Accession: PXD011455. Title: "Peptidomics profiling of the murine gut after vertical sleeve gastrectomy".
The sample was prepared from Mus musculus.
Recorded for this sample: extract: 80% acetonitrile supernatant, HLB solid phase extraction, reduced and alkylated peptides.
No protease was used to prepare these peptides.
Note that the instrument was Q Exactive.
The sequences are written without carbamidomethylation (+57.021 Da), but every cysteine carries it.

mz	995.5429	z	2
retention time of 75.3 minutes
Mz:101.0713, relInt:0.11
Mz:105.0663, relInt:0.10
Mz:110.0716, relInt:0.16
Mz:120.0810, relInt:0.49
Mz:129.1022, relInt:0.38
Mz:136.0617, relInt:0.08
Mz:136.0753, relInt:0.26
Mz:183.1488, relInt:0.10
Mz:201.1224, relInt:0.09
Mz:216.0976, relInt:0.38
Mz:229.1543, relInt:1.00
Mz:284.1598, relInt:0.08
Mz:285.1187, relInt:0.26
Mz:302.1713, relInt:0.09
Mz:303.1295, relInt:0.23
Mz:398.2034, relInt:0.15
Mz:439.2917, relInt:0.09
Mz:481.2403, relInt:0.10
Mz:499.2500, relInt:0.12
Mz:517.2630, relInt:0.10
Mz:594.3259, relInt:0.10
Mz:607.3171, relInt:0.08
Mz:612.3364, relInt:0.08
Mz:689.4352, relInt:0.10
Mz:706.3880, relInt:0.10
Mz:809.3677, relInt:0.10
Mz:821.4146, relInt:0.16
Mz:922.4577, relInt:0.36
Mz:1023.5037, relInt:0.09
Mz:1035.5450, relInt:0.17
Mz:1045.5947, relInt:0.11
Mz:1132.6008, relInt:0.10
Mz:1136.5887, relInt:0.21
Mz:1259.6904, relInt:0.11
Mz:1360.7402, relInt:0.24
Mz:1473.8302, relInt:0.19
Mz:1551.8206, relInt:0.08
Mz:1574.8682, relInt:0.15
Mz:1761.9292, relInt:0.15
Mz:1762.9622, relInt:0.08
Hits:
1) SQSLTLTDVENLHLPLPL: 99%
PTMs: none
Molecular formula: C89H148N22O29
Calculated monoisotopic mass: 1989.0783 Da
Share of listed intensity explained: 57%
Bonds covered: 10 of 17
From protein: Beta-casein (CSN2, P02666)
Protein positions: 137-154
Species: Bos taurus
Measured neutral mass: 1989.071 Da
Assigned peaks:
- 101.0713: imm. Q
- 110.0716: imm. H
- 201.1224: int. SL
- 216.0976: b2
- 229.1543: y2
- 284.1598: int. SLT-H2O
- 285.1187: b3-H2O
- 302.1713: int. SLT
- 303.1295: b3
- 398.2034: b4-H2O
- 439.2917: y4
- 499.2500: b5-H2O
- 517.2630: b5
- 612.3364: b6-H2O
- 689.4352: y6
- 1045.5947: y9
- 1259.6904: y11
- 1360.7402: y12
- 1473.8302: y13
- 1551.8206: b14
- 1574.8682: y14
- 1761.9292: b16